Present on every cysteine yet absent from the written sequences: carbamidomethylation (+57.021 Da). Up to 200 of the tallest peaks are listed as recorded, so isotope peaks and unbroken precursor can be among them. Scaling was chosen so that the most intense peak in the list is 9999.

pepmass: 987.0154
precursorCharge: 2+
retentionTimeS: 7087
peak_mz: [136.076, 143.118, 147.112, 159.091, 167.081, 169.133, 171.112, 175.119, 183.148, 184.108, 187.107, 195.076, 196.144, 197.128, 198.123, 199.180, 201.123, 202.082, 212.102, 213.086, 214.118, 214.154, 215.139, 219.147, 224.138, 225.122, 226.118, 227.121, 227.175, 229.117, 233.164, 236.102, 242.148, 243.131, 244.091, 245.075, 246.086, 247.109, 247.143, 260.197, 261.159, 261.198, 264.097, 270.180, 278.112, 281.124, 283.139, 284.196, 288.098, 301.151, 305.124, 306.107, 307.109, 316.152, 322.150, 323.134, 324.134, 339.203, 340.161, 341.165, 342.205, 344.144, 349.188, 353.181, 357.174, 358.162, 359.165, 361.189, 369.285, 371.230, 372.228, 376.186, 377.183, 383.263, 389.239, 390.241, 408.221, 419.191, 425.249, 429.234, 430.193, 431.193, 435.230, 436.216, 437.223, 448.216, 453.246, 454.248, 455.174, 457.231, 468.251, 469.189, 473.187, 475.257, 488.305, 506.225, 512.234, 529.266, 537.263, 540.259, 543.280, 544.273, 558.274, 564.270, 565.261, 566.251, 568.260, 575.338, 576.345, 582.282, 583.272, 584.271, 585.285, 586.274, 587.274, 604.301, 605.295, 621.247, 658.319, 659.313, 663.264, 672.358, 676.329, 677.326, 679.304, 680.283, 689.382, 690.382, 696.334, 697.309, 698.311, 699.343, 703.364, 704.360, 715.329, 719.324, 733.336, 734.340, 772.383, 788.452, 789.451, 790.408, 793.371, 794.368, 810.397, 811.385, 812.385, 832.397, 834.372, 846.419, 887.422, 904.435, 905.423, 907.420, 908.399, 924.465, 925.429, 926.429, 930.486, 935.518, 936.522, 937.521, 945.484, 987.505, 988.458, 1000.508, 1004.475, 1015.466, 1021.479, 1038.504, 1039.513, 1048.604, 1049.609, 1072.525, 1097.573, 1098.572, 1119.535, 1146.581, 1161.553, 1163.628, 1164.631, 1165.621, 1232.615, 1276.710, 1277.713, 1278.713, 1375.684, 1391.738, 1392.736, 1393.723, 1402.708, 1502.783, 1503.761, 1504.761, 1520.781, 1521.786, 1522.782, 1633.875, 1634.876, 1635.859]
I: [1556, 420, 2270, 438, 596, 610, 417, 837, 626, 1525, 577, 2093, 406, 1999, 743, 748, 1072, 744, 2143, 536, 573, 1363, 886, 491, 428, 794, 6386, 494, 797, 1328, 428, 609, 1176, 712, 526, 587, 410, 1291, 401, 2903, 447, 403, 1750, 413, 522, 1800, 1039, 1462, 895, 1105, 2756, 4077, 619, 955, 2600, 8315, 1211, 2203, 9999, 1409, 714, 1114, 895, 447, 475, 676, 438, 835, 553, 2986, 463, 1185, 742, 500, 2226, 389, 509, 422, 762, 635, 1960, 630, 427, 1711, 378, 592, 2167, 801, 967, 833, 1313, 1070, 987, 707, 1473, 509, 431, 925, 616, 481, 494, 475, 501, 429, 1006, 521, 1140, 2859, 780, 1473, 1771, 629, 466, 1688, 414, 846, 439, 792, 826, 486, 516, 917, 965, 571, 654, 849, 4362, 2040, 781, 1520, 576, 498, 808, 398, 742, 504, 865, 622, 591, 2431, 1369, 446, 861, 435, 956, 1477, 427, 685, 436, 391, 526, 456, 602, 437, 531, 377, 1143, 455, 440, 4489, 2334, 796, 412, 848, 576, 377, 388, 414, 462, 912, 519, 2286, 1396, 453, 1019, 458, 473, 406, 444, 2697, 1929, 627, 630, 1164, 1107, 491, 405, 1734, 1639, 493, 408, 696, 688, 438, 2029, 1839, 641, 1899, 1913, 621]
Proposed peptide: NPQLQ(+0.98)DLDIFVNSVEIK
Estimated probability: 99%
Runners-up: -
PTMs: deamidation on Q5; Formula: C88H141N21O30; Share of listed intensity explained: 66%; Bonds covered: 15 of 16; Measured neutral mass: 1972.016 Da; Order not shown by the fragments: N1-P2
Peak assignments:
* 147.112 = y(1) +K
* 260.197 = y(2) +I
* 389.239 = y(3) +E
* 488.305 = y(4) +V
* 575.338 = y(5) +S
* 689.382 = y(6) +N
* 788.452 = y(7) +V
* 935.518 = y(8) +F
* 1048.604 = y(9) +I
* 1163.628 = y(10) +D
* 1276.710 = y(11) +L
* 1391.738 = y(12) +D
* 1520.781 = y(13) +Q(+0.98)
* 1633.875 = y(14) +L
* 212.102 = b(2) +NP
* 340.161 = b(3) +Q
* 453.246 = b(4) +L
* 582.282 = b(5) +Q(+0.98)
* 697.309 = b(6) +D
* 810.397 = b(7) +L
* 925.429 = b(8) +D
* 1038.504 = b(9) +I
* 371.230 = y(3)-18
* 672.358 = y(6)-17
* 1502.783 = y(13)-18
* 1503.761 = y(13)-17
* 195.076 = b(2)-17
* 322.150 = b(3)-18
* 323.134 = b(3)-17
* 435.230 = b(4)-18
* 436.216 = b(4)-17
* 565.261 = b(5)-17
* 679.304 = b(6)-18
* 680.283 = b(6)-17
* 793.371 = b(7)-17
* 907.420 = b(8)-18
* 908.399 = b(8)-17
* 1021.479 = b(9)-17
* 184.108 = a(2)
* 425.249 = a(4)
* 187.107 = int(SV)
* 198.123 = int(PQ-28)
* 201.123 = int(DL-28)
* 202.082 = int(NS)
* 214.118 = int(VN)
* 214.154 = int(QL-28)
* 215.139 = int(LQ(+0.98)-28)
* 219.147 = int(FV-28)
* 226.118 = int(PQ)
* 229.117 = int(DL)
* 233.164 = int(IF-28)
* 242.148 = int(QL)
* 243.131 = int(LQ(+0.98))
* 245.075 = int(Q(+0.98)D)
* 247.143 = int(FV)
* 261.159 = int(IF)
* 283.139 = int(VNS-18)
* 301.151 = int(VNS)
* 316.152 = int(SVE)
* 339.203 = int(PQL)
* 344.144 = int(DLD)
* 358.162 = int(LQ(+0.98)D)
* 361.189 = int(FVN)
* 376.186 = int(DIF)
* 429.234 = int(SVEI)
* 430.193 = int(NSVE)
* 448.216 = int(FVNS)
* 457.231 = int(DLDI)
* 473.187 = int(Q(+0.98)DLD)
* 475.257 = int(DIFV)
* 583.272 = int(PQLQ(+0.98)D)
* 227.121 = int(PQ) 13C
* 261.198 = y(2) 13C
* 324.134 = b(3)-17 13C
* 341.165 = b(3) 13C
* 390.241 = y(3) 13C
* 431.193 = int(NSVE) 13C
* 437.223 = b(4)-17 13C
* 454.248 = b(4) 13C
* 576.345 = y(5) 13C
* 584.271 = int(PQLQ(+0.98)D) 13C
* 690.382 = y(6) 13C
* 698.311 = b(6) 13C
* 789.451 = y(7) 13C
* 794.368 = b(7)-17 13C
* 926.429 = b(8) 13C
* 936.522 = y(8) 13C
* 937.521 = y(8) 13C2
* 1039.513 = b(9) 13C
* 1049.609 = y(9) 13C
* 1164.631 = y(10) 13C
* 1277.713 = y(11) 13C
* 1278.713 = y(11) 13C2
* 1392.736 = y(12) 13C
* 1504.761 = y(13)-17 13C
* 1521.786 = y(13) 13C
* 1522.782 = y(13) 13C2
* 1634.876 = y(14) 13C

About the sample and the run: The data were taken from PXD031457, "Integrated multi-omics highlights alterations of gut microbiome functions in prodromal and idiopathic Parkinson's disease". Sample details: organism: human gut metagenome; material: feces. Digestion was done with trypsin. The measurements were made on Q Exactive HF.